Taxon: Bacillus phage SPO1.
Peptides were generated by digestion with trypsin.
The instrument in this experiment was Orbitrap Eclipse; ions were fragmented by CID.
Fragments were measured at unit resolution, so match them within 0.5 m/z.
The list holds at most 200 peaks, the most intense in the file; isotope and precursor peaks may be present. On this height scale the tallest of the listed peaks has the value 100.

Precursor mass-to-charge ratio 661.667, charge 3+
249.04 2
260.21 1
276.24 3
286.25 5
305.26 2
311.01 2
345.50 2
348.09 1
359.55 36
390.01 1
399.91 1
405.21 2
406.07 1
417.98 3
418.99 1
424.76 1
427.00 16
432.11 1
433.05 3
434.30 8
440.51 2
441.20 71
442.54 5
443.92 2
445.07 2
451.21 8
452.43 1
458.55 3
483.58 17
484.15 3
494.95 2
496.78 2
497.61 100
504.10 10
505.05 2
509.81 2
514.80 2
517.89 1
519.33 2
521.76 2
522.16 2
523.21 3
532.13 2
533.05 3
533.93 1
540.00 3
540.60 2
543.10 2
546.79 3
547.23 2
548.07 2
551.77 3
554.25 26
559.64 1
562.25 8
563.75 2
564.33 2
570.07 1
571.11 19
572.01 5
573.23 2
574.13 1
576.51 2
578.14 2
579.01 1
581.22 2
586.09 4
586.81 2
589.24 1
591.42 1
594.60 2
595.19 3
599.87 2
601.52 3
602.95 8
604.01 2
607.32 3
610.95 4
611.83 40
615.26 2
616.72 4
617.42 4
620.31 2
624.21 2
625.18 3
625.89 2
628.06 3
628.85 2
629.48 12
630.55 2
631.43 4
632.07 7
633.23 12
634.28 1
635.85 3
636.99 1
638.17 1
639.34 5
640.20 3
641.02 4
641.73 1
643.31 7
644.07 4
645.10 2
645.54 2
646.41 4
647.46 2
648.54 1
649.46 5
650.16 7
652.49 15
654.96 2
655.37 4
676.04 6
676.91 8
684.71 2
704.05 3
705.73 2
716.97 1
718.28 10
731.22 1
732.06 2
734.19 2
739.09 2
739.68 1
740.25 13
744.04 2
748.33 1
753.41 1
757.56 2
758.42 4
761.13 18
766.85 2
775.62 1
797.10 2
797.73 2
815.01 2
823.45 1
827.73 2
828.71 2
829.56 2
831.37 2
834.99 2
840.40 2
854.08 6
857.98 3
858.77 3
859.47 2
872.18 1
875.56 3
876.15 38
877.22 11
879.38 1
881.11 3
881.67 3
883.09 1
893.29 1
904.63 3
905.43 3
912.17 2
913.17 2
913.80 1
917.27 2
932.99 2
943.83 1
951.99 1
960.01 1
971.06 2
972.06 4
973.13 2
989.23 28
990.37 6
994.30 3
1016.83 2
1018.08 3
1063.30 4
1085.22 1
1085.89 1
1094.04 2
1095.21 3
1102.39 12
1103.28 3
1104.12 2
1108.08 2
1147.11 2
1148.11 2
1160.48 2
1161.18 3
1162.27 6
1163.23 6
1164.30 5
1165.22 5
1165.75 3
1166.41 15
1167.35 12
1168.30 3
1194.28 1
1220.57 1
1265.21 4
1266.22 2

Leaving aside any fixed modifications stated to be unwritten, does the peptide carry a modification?
Yes, this peptide has a TMTpro tag on the N-terminus.

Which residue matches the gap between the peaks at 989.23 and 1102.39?
The gap is 113.16, which matches leucine or isoleucine (L/I), residue mass 113.08.

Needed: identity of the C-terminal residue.
R = arginine.

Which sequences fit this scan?
#1 [TMTpro]-EHFYIIDEQNNTR, 0.99

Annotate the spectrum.
359.55 b3(2+) | 434.30 b1 | 441.20 b4(2+) | 497.61 b5(2+) | 504.10 y4 | 505.05 y4+i | 554.25 b6(2+) | 571.11 b2 | 572.01 b2+i | 602.95 b7-H2O(2+) | 611.83 b7(2+) | 632.07 y5 | 633.23 y10(2+) | 718.28 b3 | 740.25 b9(2+) | 761.13 y6 | 876.15 y7 | 877.22 y7+i | 989.23 y8 | 990.37 y8+i | 994.30 b5 | 1102.39 y9 | 1103.28 y9+i

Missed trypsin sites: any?
Zero missed sites.

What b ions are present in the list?
b1, b2, b3, b4, b5, b6, b7 and b9.

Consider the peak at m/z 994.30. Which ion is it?
That's b5 at m/z 994.30, in other words the first 5 residues (EHFYI), charge 1+.